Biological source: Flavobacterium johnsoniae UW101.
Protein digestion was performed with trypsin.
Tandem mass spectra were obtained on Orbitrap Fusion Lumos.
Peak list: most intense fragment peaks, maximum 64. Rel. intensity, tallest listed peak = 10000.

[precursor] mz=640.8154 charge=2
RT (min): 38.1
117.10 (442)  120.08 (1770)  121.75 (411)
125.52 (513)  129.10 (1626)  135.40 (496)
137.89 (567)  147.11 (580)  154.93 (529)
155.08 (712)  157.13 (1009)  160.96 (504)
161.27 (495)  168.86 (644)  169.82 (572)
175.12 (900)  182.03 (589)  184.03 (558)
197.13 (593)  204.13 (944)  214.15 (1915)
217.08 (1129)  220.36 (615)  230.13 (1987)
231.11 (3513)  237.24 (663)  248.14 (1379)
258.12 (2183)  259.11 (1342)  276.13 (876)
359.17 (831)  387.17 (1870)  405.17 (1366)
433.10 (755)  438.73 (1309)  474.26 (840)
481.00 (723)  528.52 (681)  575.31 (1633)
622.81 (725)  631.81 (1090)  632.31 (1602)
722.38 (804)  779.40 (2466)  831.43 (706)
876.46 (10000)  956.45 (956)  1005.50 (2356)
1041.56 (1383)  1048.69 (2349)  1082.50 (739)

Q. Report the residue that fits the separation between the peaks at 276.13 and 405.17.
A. The peaks are 129.04 apart, matching glutamate (E) with residue mass 129.04.

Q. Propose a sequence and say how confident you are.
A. QFEPGFTLGER
P(correct): 99%

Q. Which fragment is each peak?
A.
  120.08 F immonium
  155.08 int(PG)
  175.12 y1
  248.14 a2
  258.12 b2-H2O
  259.11 b2-NH3
  276.13 b2
  387.17 b3-H2O
  405.17 b3
  438.73 y8 2+
  474.26 y4
  575.31 y5
  631.81 prec-H2O 2+
  632.31 prec-H2O 2+ 13C
  722.38 y6
  779.40 y7
  876.46 y8
  1005.50 y9

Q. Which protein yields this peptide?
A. Ferredoxin--NADP reductase (Fjoh_1507, A5FJT9), residues 75 to 85.